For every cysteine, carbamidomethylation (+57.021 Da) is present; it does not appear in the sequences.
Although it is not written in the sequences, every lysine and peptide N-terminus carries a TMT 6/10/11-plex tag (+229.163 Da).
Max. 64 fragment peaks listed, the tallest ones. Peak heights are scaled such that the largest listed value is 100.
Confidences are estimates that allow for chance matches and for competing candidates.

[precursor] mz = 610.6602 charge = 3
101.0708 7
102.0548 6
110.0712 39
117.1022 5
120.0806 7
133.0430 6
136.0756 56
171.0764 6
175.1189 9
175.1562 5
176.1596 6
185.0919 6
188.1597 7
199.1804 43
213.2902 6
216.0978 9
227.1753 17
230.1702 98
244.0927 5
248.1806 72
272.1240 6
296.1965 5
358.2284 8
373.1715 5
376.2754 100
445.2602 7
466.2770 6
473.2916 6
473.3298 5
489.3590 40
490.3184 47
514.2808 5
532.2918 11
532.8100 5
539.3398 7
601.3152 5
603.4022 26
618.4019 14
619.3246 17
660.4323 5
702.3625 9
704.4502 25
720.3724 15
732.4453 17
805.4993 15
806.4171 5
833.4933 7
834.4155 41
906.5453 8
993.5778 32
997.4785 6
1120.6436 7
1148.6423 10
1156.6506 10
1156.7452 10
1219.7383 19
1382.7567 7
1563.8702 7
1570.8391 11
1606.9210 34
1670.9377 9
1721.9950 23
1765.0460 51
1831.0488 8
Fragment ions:
101.0708: imm Q
102.0548: imm E
136.0756: imm Y
230.1702: intact tag
358.2284: b1
376.2754: y1
445.2602: b2
489.3590: y2
514.2808: b3-H2O
532.2918: b3
601.3152: b4-H2O
618.4019: y3
619.3246: b4
702.3625: b5-H2O
720.3724: b5
732.4453: y4
806.4171: a6
833.4933: y5
834.4155: b6
997.4785: b7
Suggested sequence: QSSSTNYTNELK (prob. 0.99)
Modifications: only the fixed ones | Calculated mass: 1828.9573 Da | Precursor error: +0.8 ppm | Intensity explained: 42% | Bond coverage: 11 of 11 | Source protein: LIM domain and actin-binding protein 1 (LIMA1, Q9UHB6) | Residues: 281-292 | Taxon: Homo sapiens

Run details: Source organism: Homo sapiens. Recorded for this sample: material: esophageal biopsy; multiplexed: Barrett's esophagus, paired adjacent normal and non-Barrett's control biopsies. Protein digestion was performed with trypsin. Measurements were performed with Q Exactive HF-X as the instrument. Multiply charged fragments may be listed at their singly charged m/z, since the data were charge-deconvoluted.